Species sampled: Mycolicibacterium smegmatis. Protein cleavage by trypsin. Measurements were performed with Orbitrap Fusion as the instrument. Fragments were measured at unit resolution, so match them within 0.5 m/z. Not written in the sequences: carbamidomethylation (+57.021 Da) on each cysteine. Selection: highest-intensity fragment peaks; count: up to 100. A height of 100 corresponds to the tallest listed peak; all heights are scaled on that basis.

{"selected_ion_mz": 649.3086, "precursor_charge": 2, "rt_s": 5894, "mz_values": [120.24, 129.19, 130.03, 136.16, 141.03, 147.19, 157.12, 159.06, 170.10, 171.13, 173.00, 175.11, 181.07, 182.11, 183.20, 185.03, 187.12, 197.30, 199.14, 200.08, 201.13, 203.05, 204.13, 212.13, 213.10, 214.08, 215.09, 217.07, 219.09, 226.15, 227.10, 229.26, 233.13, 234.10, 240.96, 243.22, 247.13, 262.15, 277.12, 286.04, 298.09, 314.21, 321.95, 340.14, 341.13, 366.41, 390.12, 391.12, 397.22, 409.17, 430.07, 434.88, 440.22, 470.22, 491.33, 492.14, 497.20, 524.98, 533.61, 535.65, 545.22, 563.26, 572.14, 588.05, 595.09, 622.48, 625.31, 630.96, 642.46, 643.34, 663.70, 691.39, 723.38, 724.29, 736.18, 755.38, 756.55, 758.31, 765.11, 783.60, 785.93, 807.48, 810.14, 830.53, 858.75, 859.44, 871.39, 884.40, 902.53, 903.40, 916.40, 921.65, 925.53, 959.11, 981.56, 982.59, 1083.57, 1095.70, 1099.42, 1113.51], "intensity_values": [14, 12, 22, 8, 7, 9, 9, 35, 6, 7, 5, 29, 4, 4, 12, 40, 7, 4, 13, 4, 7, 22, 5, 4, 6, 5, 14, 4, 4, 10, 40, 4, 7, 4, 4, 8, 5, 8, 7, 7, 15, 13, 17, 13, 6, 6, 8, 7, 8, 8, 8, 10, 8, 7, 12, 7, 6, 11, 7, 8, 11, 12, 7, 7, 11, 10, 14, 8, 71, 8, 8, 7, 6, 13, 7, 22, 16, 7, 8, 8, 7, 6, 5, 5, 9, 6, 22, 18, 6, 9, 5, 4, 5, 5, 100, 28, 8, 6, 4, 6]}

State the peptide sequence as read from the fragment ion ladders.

Given a precursor m/z of 649.3086 and a charge of 2+, the neutral mass equals 1296.603 Da.

y ladder as read from the C-terminus, with water plus a proton (19.018) as the base:
y1 147.19: +128.17 = K/Q
y2 262.15: +114.96 = D
y4 595.09: +332.94 = perhaps F + W, or M(+15.99) + W (order unknown)
y5 724.29: +129.20 = E
y6 871.39: +147.10 = F
y8 1113.51: +242.12 = perhaps E + L/I, or K/Q + N (order unknown)
Final y -> MH+: 184.10 = perhaps A + L/I, or P + S (order unknown)

b fragments, read from the N-terminus, starting with one proton (1.007):
b2 185.03: +184.02 = perhaps A + L/I, or P + S (order unknown)
b3 314.21: +129.18 = E

From b 314.21, y 871.39 and the neutral mass: 113.02 = L/I

Result: <gap 184.02>ELFE<gap 332.94>D(K/Q), incomplete where a mass is shown. Any L could be I.

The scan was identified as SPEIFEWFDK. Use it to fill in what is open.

SP accounts for the 184.02 gap (calc. 184.085).
WF accounts for the 332.94 gap (calc. 333.148).
The whole peptide comes to 1296.603 Da, against 1296.603 measured.

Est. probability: 99%
Peak assignments:
y1	147.19
y2	262.15
y4	595.09
y5	724.29
y6	871.39
y8	1113.51
b2	185.03
b3	314.21
y1-H2O	129.19
y1-NH3	130.03
a2	157.12
a3	286.04
immonium F	120.24
immonium W	159.06